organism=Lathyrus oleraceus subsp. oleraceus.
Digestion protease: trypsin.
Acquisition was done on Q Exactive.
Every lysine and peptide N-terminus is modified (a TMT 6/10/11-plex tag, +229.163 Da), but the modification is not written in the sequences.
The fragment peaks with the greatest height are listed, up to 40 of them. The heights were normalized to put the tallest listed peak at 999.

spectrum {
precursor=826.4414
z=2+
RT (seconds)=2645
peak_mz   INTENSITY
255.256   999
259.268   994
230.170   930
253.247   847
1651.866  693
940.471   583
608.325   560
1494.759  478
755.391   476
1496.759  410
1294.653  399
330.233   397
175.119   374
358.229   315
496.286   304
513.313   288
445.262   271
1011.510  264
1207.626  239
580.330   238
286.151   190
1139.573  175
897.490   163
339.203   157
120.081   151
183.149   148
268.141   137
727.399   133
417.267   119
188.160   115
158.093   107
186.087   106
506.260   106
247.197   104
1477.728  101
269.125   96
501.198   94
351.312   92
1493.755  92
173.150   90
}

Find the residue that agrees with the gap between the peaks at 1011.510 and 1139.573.
Observed 128.063, residue mass 128.059, matched to glutamine (Q).

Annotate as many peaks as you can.
175.119 -> y1 | 513.313 -> y4 | 897.490 -> y8 | 1207.626 -> y10 | 1294.653 -> y11 | 358.229 -> b1 | 445.262 -> b2 | 608.325 -> b3 | 755.391 -> b4 | 940.471 -> b6 | 1011.510 -> b7 | 1139.573 -> b8 | 158.093 -> y1-NH3 | 286.151 -> y2-NH3 | 496.286 -> y4-NH3 | 330.233 -> a1 | 417.267 -> a2 | 580.330 -> a3 | 727.399 -> a4 | 1651.866 -> precursor | 186.087 -> AN internal | 339.203 -> QPL internal | 120.081 -> imm. F | 230.170 -> tag ion

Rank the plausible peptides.
  QSYFANAQPLQR (prob. 0.99)

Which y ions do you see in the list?
y1, y4, y8, y10 and y11.

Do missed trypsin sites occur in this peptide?
It has none.

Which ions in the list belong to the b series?
b1, b2, b3, b4, b6, b7 and b8.

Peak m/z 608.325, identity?
What appears at m/z 608.325 is b3, namely the first 3 residues (QSY), charge 1+.